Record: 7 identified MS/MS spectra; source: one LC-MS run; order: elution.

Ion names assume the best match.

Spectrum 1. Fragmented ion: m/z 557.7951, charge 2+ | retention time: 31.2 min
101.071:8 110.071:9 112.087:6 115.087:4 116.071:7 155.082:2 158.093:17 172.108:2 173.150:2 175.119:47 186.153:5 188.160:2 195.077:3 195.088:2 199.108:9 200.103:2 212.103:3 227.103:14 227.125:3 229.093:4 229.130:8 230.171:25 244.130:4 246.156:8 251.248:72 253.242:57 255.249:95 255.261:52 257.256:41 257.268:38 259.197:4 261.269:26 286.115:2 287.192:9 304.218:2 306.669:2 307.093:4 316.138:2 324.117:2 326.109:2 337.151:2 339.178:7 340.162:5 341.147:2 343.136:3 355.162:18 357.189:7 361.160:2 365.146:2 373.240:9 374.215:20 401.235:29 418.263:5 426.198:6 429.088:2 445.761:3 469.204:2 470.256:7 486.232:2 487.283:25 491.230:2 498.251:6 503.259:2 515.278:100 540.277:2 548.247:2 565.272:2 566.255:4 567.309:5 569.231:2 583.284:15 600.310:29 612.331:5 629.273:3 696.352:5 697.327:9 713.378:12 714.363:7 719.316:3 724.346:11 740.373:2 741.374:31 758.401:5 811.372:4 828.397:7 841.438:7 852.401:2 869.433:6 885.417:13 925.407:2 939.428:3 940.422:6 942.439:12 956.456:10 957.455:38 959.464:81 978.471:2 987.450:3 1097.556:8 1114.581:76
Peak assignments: y(1) at 175.12; y(2) at 246.16; y(3) at 374.22; y(4) at 503.26; y(5) at 600.31; y(7) at 828.40; b(1) at 287.19; b(2) at 401.24; b(3) at 515.28; b(4) at 612.33; b(5) at 741.37; b(6) at 869.43; y(1)-NH3 at 158.09; y(2)-NH3 at 229.13; y(3)-NH3 at 357.19; y(4)-NH3 at 486.23; y(5)-NH3 at 583.28; y(6)-NH3 at 697.33; y(7)-NH3 at 811.37; b(3)-NH3 at 498.25; b(5)-NH3 at 724.35; b(6)-NH3 at 852.40; a(1) at 259.20; a(2) at 373.24; a(3) at 487.28; a(5) at 713.38; a(6) at 841.44; p at 1114.58; internal-PEQ-H2O at 337.15; internal-NPE at 341.15; internal-PEQ at 355.16; internal-PEQA at 426.20; internal-NPEQ at 469.20; immonium Q at 101.07; immonium R-NH3 at 112.09; cleaved tag at 230.17
Putative peptide: [TMT6plex]-GNNPEQAR - very high, 99%
Mods: a TMT 6/10/11-plex tag on the N-terminus | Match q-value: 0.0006 | Neutral mass: 1113.576 Da | Stretches of unproven order: none

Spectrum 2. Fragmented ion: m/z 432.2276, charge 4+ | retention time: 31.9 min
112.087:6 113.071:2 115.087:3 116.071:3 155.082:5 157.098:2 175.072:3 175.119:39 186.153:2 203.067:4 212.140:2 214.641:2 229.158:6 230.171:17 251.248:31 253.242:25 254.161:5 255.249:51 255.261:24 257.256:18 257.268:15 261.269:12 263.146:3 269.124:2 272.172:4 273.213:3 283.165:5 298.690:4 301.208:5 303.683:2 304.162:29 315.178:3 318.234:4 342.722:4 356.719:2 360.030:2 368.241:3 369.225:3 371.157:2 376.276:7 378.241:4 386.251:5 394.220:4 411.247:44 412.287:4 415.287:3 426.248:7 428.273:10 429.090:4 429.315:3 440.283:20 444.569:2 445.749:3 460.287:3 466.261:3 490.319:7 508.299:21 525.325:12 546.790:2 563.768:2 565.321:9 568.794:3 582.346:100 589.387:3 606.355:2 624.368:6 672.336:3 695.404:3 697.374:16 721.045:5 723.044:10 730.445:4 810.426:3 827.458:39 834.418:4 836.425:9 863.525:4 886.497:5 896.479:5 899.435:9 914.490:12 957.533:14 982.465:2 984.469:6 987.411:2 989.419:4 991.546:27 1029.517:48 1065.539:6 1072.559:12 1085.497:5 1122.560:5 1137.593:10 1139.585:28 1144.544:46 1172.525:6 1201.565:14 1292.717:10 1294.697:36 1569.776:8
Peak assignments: y(1) at 175.12; y(3) at 428.27; y(3)^2+ at 214.64; y(4) at 525.33; y(5) at 582.35; y(6) at 697.37; y(8) at 899.44; y(10) at 1085.50; y(11) at 1172.53; b(1) at 301.21; b(2)^2+ at 229.16; b(5)^2+ at 356.72; b(6) at 827.46; b(7) at 914.49; b(8) at 1029.52; b(9) at 1144.54; b(10) at 1201.57; y(3)-NH3 at 411.25; y(4)-NH3 at 508.30; y(5)-NH3 at 565.32; y(5)-NH3^2+ at 283.17; b(2)-NH3 at 440.28; b(4)-NH3 at 624.37; b(5)-NH3 at 695.40; b(6)-NH3 at 810.43; b(7)-H2O at 896.48; b(9)-H2O^2+ at 563.77; a(1) at 273.21; a(2) at 429.32; a(7) at 886.50; internal-GP at 155.08; internal-DS-CO at 175.07; internal-DS at 203.07; internal-RP at 254.16; internal-PSAD at 371.16; immonium R-NH3 at 112.09; cleaved tag at 230.17
Putative peptide: [TMT6plex]-ARPSADSDDGPPRR - very high, 99%
Mods: a TMT 6/10/11-plex tag on the N-terminus | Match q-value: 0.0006 | Neutral mass: 1724.881 Da | Stretches of unproven order: P12-R13

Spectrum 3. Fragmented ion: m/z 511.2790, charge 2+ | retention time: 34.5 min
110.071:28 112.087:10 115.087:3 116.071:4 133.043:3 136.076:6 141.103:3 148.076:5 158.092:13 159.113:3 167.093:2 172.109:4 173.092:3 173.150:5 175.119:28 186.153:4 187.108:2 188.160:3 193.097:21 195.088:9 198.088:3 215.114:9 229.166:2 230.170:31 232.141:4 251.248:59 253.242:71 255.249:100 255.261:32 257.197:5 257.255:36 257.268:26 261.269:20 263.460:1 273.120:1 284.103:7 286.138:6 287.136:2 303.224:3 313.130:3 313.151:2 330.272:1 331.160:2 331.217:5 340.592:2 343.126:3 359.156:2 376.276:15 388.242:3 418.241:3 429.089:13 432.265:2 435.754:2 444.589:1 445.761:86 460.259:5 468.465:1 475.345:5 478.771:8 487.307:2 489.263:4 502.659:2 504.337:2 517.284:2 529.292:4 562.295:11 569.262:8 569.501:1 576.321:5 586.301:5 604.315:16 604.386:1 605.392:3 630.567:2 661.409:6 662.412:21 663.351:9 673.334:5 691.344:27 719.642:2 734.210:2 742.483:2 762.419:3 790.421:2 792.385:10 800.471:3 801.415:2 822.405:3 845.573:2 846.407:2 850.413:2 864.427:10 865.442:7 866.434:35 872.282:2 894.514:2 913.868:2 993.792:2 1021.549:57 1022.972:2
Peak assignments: y(1) at 175.12; y(2) at 232.14; y(4) at 418.24; y(6) at 562.30; b(1) at 331.22; b(2) at 460.26; b(3) at 517.28; b(4) at 604.32; b(5) at 691.34; b(6) at 790.42; y(1)-NH3 at 158.09; y(2)-NH3 at 215.11; b(4)-H2O at 586.30; b(5)-H2O at 673.33; a(1) at 303.22; a(2) at 432.27; a(4) at 576.32; a(5) at 663.35; a(6) at 762.42; p at 1021.55; immonium R-NH3 at 112.09; cleaved tag at 230.17
Putative peptide: [TMT6plex]-TEGSSVGR - high, 90%
Mods: a TMT 6/10/11-plex tag on the N-terminus | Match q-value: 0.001 | Neutral mass: 1020.543 Da | Stretches of unproven order: none

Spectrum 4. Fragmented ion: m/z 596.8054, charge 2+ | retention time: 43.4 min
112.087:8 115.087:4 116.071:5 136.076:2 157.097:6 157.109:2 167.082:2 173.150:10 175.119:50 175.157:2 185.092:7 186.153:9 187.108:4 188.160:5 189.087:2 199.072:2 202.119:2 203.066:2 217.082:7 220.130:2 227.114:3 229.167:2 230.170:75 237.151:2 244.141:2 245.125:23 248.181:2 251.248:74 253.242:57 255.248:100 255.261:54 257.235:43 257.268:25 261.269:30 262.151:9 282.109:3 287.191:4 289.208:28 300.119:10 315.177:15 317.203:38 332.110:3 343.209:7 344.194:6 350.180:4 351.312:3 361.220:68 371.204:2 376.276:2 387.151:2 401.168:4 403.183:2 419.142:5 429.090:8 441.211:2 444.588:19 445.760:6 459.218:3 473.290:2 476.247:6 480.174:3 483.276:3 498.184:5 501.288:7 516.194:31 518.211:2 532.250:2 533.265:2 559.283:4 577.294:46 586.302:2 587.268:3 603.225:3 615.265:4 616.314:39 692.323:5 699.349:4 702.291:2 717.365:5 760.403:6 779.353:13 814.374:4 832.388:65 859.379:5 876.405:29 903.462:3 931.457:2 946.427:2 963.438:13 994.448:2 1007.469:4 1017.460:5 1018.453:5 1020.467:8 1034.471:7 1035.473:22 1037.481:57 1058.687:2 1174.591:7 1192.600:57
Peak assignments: y(1) at 175.12; y(2) at 262.15; y(3) at 361.22; y(4) at 476.25; y(5) at 577.29; y(6) at 692.32; y(7) at 779.35; y(8) at 876.41; b(1) at 317.20; b(3) at 501.29; b(4) at 616.31; b(5) at 717.37; b(6) at 832.39; b(7) at 931.46; y(1)-H2O at 157.11; y(2)-H2O at 244.14; y(2)-NH3 at 245.13; y(3)-H2O at 343.21; y(3)-NH3 at 344.19; y(4)-NH3 at 459.22; y(5)-H2O at 559.28; y(8)-NH3 at 859.38; b(3)-H2O at 483.28; b(5)-H2O at 699.35; b(6)-H2O at 814.37; a(1) at 289.21; a(3) at 473.29; a(7) at 903.46; p at 1192.60; internal-PSD-H2O at 282.11; internal-PSD at 300.12; internal-DTD at 332.11; internal-PSDT at 401.17; internal-TDVS at 403.18; internal-SDTD at 419.14; internal-PSDTD at 516.19; internal-PSDTDV at 615.27; immonium R-NH3 at 112.09; cleaved tag at 230.17
Putative peptide: [TMT6plex]-SPSDTDVSR - very high, 99%
Mods: a TMT 6/10/11-plex tag on the N-terminus | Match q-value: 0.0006 | Neutral mass: 1191.596 Da | Stretches of unproven order: none

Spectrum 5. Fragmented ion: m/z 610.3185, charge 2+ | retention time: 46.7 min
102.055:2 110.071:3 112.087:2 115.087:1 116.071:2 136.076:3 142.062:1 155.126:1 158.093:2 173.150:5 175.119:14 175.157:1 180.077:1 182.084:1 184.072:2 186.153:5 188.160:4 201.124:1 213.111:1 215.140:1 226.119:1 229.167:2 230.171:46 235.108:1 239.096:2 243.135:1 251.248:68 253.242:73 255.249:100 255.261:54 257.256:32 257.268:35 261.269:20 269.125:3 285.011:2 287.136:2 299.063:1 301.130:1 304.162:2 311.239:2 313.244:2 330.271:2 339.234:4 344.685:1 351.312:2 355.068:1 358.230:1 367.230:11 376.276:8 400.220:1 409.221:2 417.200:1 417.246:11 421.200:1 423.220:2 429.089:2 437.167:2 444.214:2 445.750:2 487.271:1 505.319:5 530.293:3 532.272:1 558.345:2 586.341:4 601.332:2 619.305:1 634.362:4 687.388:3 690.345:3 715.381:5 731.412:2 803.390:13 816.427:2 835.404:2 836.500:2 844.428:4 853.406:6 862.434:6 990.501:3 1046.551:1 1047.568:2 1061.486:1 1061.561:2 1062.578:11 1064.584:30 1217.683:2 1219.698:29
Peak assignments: y(1) at 175.12; y(2) at 304.16; y(3) at 417.25; y(4) at 532.27; y(5) at 619.31; y(6) at 690.35; y(7) at 853.41; b(1) at 367.23; b(2) at 530.29; b(3) at 601.33; b(4)^2+ at 344.69; b(5) at 803.39; y(1)-NH3 at 158.09; y(2)-NH3 at 287.14; y(3)-NH3 at 400.22; y(7)-H2O at 835.40; a(1) at 339.23; immonium E at 102.06; immonium H at 110.07; immonium R-NH3 at 112.09; immonium Y at 136.08; cleaved tag at 230.17
Putative peptide: [TMT6plex]-HYASDLER - high, 90%
Mods: a TMT 6/10/11-plex tag on the N-terminus | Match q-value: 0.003 | Neutral mass: 1218.622 Da | Stretches of unproven order: none

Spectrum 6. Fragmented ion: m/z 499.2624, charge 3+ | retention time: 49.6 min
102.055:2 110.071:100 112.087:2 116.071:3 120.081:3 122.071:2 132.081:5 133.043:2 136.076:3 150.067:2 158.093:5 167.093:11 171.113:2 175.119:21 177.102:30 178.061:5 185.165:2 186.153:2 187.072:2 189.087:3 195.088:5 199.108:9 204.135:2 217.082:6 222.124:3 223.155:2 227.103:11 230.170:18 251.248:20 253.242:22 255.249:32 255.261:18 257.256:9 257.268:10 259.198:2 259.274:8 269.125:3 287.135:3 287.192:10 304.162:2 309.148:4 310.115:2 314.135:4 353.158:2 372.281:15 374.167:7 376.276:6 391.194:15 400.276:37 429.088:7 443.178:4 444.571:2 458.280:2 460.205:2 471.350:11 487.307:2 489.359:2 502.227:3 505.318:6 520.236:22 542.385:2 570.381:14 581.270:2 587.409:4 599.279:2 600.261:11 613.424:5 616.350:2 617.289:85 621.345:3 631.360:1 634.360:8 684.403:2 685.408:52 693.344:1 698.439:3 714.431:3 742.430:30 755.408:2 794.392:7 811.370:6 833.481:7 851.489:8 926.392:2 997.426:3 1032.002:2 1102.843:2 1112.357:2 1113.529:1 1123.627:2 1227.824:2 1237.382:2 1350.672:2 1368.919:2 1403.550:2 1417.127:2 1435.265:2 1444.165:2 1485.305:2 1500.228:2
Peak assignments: y(1) at 175.12; y(2) at 304.16; y(3) at 391.19; y(4) at 520.24; y(5) at 617.29; y(5)^2+ at 309.15; y(7) at 811.37; y(8) at 926.39; y(9) at 997.43; b(1) at 287.19; b(2) at 400.28; b(4) at 570.38; b(5) at 685.41; b(6) at 742.43; y(1)-NH3 at 158.09; y(2)-NH3 at 287.14; y(3)-NH3 at 374.17; y(4)-H2O at 502.23; y(5)-H2O at 599.28; y(5)-NH3 at 600.26; a(1) at 259.20; a(2) at 372.28; a(3) at 471.35; a(4) at 542.39; a(6) at 714.43; internal-GH-CO at 167.09; internal-VA at 171.11; internal-AD at 187.07; internal-ES-CO at 189.09; internal-GH at 195.09; internal-PE-CO at 199.11; internal-ES at 217.08; internal-PE at 227.10; internal-DGH at 310.12; internal-PES at 314.14; internal-PESE at 443.18; immonium E at 102.06; immonium H at 110.07; immonium R-NH3 at 112.09; cleaved tag at 230.17
Putative peptide: [TMT6plex]-GLVADGHPESER - very high, 99%
Mods: a TMT 6/10/11-plex tag on the N-terminus | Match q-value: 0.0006 | Neutral mass: 1494.765 Da | Stretches of unproven order: none

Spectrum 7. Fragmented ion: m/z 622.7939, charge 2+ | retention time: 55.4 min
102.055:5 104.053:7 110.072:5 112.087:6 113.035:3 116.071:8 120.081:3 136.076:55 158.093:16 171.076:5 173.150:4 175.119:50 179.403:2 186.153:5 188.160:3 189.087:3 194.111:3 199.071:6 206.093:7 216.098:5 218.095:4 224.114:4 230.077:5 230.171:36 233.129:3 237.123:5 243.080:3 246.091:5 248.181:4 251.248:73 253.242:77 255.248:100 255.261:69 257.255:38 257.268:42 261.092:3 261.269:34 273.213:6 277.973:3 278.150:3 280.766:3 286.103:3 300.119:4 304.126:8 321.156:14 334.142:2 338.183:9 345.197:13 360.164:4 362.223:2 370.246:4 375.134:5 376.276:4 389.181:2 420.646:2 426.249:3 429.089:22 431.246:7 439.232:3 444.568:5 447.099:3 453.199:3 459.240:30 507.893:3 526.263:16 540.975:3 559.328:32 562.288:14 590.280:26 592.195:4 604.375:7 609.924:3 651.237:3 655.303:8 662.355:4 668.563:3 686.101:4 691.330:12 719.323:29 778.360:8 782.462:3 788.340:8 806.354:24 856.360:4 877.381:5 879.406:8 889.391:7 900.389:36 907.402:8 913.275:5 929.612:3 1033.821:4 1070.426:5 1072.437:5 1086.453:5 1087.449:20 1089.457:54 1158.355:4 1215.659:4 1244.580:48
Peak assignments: y(1) at 175.12; y(2) at 338.18; y(3) at 439.23; y(4) at 526.26; y(5) at 655.30; y(7) at 900.39; b(1) at 345.20; b(2) at 459.24; b(3) at 590.28; b(4) at 719.32; b(5) at 806.35; b(6) at 907.40; y(1)-NH3 at 158.09; y(2)-NH3 at 321.16; b(5)-H2O at 788.34; b(6)-H2O at 889.39; a(2) at 431.25; a(3) at 562.29; a(4) at 691.33; a(5) at 778.36; a(6) at 879.41; p at 1244.58; internal-NME at 375.13; immonium E at 102.06; immonium M at 104.05; immonium R-NH3 at 112.09; immonium Y at 136.08; cleaved tag at 230.17
Putative peptide: [TMT6plex]-DNMESTYR - very high, 99%
Mods: a TMT 6/10/11-plex tag on the N-terminus | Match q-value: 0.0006 | Neutral mass: 1243.573 Da | Stretches of unproven order: none

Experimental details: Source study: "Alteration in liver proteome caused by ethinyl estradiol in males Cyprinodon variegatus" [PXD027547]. The biological material was derived from Cyprinodon variegatus. Protein cleavage by trypsin. Tandem mass spectra were obtained on LTQ Orbitrap Elite.